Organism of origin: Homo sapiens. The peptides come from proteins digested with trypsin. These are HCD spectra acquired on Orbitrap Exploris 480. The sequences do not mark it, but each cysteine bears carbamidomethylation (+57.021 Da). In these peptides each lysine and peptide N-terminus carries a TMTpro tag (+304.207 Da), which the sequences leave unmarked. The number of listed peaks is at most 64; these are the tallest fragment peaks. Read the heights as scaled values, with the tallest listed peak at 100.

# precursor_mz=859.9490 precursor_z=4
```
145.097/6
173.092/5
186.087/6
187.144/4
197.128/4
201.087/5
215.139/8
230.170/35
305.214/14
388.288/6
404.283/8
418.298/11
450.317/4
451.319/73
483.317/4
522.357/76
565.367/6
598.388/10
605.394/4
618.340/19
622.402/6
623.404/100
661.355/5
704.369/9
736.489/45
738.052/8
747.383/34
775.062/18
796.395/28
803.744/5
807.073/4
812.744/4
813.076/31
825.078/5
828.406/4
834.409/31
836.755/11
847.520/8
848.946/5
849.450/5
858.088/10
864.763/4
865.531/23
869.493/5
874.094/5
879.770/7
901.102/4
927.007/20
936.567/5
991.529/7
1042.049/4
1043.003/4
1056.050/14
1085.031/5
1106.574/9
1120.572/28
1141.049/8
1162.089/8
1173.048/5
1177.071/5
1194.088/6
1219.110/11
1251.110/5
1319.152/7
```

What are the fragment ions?
451.319 -> y1+; 522.357 -> y2+; 623.404 -> y3+; 736.489 -> y4+; 865.531 -> y5+; 936.567 -> y6+; 404.283 -> b1+; 483.317 -> b3++; 869.493 -> b9++; 927.007 -> b10++; 618.340 -> b10+++; 991.529 -> b11++; 661.355 -> b11+++; 1056.050 -> b12++; 704.369 -> b12+++; 1120.572 -> b13++; 747.383 -> b13+++; 1194.088 -> b14++; 796.395 -> b14+++; 1251.110 -> b15++; 834.409 -> b15+++; 858.088 -> b16+++; 901.102 -> b17+++; 605.394 -> y3-H2O+; 847.520 -> y5-H2O+; 145.097 -> int TA-CO; 173.092 -> int TA; 186.087 -> int NA; 187.144 -> int LT-CO; 197.128 -> int LT-H2O; 201.087 -> int AE; 215.139 -> int LT; 305.214 -> intact tag

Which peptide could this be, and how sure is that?
VKEMNERLEDEEEM(ox)NAELTAK - confident, 99%